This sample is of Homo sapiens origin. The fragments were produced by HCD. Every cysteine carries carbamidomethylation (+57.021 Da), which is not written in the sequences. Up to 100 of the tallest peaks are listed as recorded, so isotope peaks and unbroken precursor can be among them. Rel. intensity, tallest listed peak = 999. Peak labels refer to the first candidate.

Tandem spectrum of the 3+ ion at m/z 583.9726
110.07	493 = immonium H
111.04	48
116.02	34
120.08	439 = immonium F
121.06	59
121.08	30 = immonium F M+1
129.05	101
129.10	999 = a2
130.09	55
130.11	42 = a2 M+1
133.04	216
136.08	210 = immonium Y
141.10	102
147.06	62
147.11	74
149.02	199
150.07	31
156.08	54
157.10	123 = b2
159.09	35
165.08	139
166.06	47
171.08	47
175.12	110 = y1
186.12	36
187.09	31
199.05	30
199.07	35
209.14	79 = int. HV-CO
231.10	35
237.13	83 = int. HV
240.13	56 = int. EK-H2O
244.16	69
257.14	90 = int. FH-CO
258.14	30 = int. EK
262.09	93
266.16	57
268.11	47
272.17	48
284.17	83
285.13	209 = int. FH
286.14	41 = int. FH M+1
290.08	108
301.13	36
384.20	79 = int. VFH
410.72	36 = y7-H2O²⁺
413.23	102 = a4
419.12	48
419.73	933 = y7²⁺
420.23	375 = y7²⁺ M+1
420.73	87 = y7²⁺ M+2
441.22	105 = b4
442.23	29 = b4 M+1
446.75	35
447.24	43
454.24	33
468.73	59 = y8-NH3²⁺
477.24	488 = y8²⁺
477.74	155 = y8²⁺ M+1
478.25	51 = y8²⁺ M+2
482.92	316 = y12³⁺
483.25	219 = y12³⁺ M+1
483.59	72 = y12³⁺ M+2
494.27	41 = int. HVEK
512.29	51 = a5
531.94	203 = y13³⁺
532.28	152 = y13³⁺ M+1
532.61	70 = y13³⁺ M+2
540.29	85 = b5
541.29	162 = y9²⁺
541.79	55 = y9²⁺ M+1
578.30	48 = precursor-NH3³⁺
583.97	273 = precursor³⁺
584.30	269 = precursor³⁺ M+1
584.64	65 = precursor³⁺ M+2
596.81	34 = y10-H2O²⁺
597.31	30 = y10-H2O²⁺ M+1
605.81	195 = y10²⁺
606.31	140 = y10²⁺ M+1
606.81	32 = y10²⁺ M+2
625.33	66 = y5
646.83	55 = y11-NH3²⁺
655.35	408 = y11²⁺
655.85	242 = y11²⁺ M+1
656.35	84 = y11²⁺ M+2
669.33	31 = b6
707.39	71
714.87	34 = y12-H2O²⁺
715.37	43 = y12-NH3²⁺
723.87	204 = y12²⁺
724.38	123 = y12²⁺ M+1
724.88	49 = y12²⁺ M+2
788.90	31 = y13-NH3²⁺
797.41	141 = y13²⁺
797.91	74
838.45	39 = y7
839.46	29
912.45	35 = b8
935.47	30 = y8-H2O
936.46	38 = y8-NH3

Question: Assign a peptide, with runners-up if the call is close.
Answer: GVFHVEKN(deam)GRYSISR, 99%